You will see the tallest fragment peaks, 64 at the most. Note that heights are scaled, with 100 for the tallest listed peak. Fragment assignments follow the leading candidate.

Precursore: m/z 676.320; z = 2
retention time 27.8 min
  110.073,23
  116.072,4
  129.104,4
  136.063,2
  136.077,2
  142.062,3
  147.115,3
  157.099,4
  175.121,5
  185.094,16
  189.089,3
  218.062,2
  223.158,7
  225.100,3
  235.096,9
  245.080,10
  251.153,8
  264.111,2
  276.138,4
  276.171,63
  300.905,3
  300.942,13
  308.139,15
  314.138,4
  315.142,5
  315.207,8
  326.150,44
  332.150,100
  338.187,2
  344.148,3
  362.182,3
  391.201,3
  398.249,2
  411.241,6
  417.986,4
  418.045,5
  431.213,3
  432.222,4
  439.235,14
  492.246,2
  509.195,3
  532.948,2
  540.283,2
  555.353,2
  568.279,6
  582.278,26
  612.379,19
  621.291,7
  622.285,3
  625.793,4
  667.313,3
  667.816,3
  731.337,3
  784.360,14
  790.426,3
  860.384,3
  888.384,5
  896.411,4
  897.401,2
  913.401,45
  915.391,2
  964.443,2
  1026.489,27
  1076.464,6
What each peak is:
175.121	y(1) +R
276.171	y(2) +T
391.201	y(3) +D
492.246	y(4) +T
621.291	y(5) +E
784.360	y(6) +Y
913.401	y(7) +E
1026.489	y(8) +I
582.278	y(9)++ +H
625.793	y(10)++ +S
189.089	b(2) +TS
326.150	b(3) +H
439.235	b(4) +I
568.279	b(5) +E
731.337	b(6) +Y
860.384	b(7) +E
1076.464	b(9) +TD
308.139	b(3)-H2O
411.241	a(4)
540.283	a(5)
667.313	prec-H2O++
223.158	int HI-CO
225.100	int SH
251.153	int HI
338.187	int SHI
509.195	int YETD
110.073	H immonium
136.077	Y immonium
667.816	prec-H2O++ iso1
Proposed sequence: TSHIEYETDTR
Match probability: 99%
Modifications: none
Chemical formula: C56H86N16O23
Intensity explained: 57%
Precursor neutral mass: 1350.625 Da
Peptide ends: one end was not made by the enzyme

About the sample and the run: Sample conditions: material: bacterial cells; medium: meat simulation medium; time: exponential growth phase. Digest: trypsin. Instrument used: Q Exactive HF-X. Fragmentation used: HCD.